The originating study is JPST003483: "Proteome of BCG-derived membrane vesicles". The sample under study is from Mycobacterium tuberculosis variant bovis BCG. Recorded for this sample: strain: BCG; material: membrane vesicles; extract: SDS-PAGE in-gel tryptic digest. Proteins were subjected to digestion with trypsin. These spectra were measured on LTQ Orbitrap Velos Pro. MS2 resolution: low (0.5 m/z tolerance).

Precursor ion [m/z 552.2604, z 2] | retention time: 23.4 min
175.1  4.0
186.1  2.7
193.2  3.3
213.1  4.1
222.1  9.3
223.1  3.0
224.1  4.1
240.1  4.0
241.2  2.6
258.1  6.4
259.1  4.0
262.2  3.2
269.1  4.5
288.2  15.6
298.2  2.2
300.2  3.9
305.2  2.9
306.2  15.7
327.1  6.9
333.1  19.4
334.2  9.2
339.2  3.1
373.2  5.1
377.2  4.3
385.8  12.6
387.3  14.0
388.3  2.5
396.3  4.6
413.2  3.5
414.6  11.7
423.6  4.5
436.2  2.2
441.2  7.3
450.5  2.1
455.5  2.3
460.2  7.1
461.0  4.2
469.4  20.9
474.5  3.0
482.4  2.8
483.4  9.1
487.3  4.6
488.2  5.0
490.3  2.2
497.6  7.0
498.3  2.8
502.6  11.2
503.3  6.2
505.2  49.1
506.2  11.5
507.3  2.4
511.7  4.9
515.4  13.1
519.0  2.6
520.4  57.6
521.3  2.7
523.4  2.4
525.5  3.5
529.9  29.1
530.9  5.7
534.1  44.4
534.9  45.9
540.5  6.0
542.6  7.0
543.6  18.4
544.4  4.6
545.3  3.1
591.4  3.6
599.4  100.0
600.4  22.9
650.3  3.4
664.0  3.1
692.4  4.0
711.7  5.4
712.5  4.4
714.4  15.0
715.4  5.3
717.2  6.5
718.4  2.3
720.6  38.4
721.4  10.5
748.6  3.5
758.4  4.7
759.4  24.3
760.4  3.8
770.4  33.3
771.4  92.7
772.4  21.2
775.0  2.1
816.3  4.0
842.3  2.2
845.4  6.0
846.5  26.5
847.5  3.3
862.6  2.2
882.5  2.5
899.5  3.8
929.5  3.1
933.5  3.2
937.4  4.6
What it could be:
1. [Carbamidomethyl]-M[Oxidation]QGDPDVLR | highly likely, 90%
Mods: carbamidomethylation on the N-terminus and oxidation on M1; Formula: C44H74N14O17S; Calculated monoisotopic mass: 1102.5077 Da; Error: -1.3 ppm; Explained intensity: 40%; Backbone bonds with an ion: 7 of 8; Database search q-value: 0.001; Observed mass: 1102.506 Da; Order not shown by the fragments: P5-D6
Fragment ions: {"599.4": "y5", "771.4": "y7", "505.2": "b4", "600.4": "y5 iso1", "772.4": "y7 iso1", "333.1": "b2", "543.6": "prec-H2O²⁺", "288.2": "y2", "714.4": "y6", "387.3": "y3", "506.2": "b4 iso1", "717.2": "b6", "715.4": "y6 iso1", "373.2": "b3-NH3", "488.2": "b4-NH3", "487.3": "b4-H2O", "816.3": "b7", "175.1": "y1", "899.5": "y8", "929.5": "b8", "305.2": "a2", "882.5": "y8-NH3", "388.3": "y3 iso1", "718.4": "b6 iso1"}